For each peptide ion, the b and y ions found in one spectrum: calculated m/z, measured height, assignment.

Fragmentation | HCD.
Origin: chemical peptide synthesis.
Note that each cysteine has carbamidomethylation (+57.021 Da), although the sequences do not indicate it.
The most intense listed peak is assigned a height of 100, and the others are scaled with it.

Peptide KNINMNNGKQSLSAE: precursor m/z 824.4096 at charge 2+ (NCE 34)
148.060 100 y1
219.098 37 y2
243.145 61 b2
306.130 8 y3
356.229 50 b3
470.272 13 b4
524.257 9 y10++
601.313 28 b5
715.356 19 b6
715.364 19 b13++
829.398 26 b7

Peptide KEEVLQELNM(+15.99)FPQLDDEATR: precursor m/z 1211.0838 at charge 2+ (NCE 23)
175.119 17 y1
276.167 12 y2
347.204 11 y3
476.246 36 y4
486.256 17 b4
591.273 52 y5
599.340 30 b5
706.300 23 y6
727.398 24 b6
819.384 11 y7
856.441 30 b7
969.525 38 b8
1044.496 100 y9
1083.568 17 b9
1147.036 18 y19++
1191.564 29 y10
1230.604 24 b10
1377.672 28 b11
1452.642 12 y12

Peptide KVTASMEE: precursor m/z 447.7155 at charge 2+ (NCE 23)
148.060 100 y1
228.171 5 b2
277.103 16 y2
329.218 11 b3
400.255 10 b4
408.144 6 y3
487.287 30 b5
495.176 4 y4
618.328 75 b6
667.260 2 y6
747.371 61 b7